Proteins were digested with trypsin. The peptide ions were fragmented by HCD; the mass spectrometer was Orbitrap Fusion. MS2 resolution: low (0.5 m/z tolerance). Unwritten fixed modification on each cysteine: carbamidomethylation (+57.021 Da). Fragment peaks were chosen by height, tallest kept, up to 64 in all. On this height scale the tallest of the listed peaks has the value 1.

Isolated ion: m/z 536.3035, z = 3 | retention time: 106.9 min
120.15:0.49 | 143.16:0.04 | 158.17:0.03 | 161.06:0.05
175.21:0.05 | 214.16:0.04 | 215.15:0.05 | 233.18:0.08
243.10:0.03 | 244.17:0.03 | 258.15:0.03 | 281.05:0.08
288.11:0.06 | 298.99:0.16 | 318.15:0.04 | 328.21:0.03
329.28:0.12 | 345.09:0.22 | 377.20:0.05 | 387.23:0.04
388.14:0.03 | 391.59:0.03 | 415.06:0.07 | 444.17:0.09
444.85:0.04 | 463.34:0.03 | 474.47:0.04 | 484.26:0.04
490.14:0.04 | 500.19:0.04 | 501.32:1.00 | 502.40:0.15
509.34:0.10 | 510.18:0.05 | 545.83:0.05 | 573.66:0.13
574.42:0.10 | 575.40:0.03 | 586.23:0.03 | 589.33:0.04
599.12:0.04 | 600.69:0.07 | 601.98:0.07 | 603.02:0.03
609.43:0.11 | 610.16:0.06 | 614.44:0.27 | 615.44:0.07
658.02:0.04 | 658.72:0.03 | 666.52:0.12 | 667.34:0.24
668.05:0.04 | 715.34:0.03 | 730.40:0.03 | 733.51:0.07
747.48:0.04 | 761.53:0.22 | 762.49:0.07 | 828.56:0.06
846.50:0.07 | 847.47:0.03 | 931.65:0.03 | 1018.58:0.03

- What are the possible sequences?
  VNDFLSGLFLGVGIR (99%)

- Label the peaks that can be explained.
  y1 = 175.21 | y2 = 288.11 | y3 = 345.09 | y4 = 444.17 | y5 = 501.32 | y6 = 614.44 | y7 = 761.53 | y9 = 931.65 | y10 = 1018.58 | b2 = 214.16 | b3 = 329.28 | b5 = 589.33 | b7 = 733.51 | b8 = 846.50 | y1-NH3 = 158.17 | b11-H2O^2+ = 573.66 | imm. F = 120.15 | y5 iso1 = 502.40 | y6 iso1 = 615.44 | y7 iso1 = 762.49 | b8 iso1 = 847.47

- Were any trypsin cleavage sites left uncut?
  Zero missed sites.

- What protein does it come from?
  Phosphoribosylaminoimidazole-succinocarboxamide synthase (purC, B7L1X6), residues 168 to 182.

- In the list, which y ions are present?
  y1, y2, y3, y4, y5, y6, y7, y9 and y10.

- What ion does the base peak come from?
  What appears at m/z 501.32 is y5, namely the last 5 residues (GVGIR), charge 1+.